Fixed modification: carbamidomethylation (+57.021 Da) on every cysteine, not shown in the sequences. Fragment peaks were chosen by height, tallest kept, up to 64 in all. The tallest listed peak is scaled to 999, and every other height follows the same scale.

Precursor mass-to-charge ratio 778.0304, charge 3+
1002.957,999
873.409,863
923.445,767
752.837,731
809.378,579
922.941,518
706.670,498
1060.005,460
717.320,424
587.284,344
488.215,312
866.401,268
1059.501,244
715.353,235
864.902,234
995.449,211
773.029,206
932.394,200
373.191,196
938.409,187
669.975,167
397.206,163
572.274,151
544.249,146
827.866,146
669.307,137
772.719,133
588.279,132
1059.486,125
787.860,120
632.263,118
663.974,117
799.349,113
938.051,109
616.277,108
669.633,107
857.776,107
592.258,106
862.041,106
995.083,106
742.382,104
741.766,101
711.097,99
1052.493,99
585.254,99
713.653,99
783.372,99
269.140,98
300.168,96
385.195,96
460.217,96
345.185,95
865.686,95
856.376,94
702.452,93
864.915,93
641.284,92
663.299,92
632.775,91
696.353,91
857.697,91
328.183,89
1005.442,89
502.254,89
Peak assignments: y5 544.249; y11++ 632.263; y13++ 717.320; y14++ 752.837; y15++ 809.378; y16++ 873.409; y17++ 922.941; y18++ 1002.957; y19++ 1059.501; y19+++ 706.670; b3 328.183; b4 488.215; b5 587.284; b17++ 923.445; y6-H2O 663.299; y16-NH3++ 864.902; a4 460.217; VLC internal 373.191; y19++ iso1 1060.005
Leading candidate: DVLCVQIAGLCHDLGHGPFSH, probability 99%
PTMs: only the fixed ones
Mass error: -8.3 ppm
Explained intensity: 58%
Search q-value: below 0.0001
Organism: Homo sapiens
Peptide ends: one end was not made by the enzyme
Order not shown by the fragments: D1-V2, G9-L10, C11-H16, P18-H21

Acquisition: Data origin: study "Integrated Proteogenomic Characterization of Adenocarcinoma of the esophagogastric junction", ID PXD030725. The sample under study is from Homo sapiens. Experimental condition: material: esophagogastric junction tissue. For digestion, trypsin was used. Which instrument? autoflex.